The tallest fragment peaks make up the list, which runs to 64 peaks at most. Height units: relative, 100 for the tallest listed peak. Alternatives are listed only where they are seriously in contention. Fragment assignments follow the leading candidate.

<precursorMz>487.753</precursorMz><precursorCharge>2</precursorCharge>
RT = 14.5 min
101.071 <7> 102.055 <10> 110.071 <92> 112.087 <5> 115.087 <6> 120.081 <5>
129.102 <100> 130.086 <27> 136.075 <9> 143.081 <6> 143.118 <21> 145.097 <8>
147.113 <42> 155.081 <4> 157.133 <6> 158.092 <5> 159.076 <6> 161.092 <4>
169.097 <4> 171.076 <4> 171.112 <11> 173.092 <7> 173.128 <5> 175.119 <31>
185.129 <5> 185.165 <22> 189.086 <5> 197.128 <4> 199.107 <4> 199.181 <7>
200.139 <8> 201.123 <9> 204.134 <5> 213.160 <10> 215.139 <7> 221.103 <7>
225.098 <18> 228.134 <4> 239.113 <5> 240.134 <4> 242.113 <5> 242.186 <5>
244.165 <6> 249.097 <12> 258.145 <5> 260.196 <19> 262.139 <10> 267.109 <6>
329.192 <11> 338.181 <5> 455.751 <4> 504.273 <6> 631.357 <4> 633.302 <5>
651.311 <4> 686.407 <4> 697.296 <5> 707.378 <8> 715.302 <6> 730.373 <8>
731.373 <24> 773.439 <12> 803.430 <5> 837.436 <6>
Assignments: imm. H 110.071; y1-H2O+ 129.102; y1-NH3+ 130.086; y1+ 147.113; b2+ 225.098; y2-H2O+ 242.186; y2+ 260.196; b3+ 338.181; precursor-CH4SO++ 455.751; b6-CH4SO+ 651.311; y6-CH4SO+ 686.407; b6-H2O+ 697.296; b6+ 715.302; y7-CH4SO+ 773.439; y7+ 837.436
Peptide candidates: {"HSIM(ox)SE(me)LK": "85%"}
Calculated mass: 973.4903 Da
Matched intensity: 48%
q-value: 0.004

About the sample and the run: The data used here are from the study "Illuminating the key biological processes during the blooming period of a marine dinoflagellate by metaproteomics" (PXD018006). Organism: Prorocentrum donghaiense. Conditions of this sample: material: cells (field phytoplankton); setting: coastal sea, dinoflagellate bloom area; extract: tryptic peptides, high-pH reversed-phase fraction. Proteolysis was carried out with trypsin. Spectra from Q Exactive HF, fragmentation method HCD.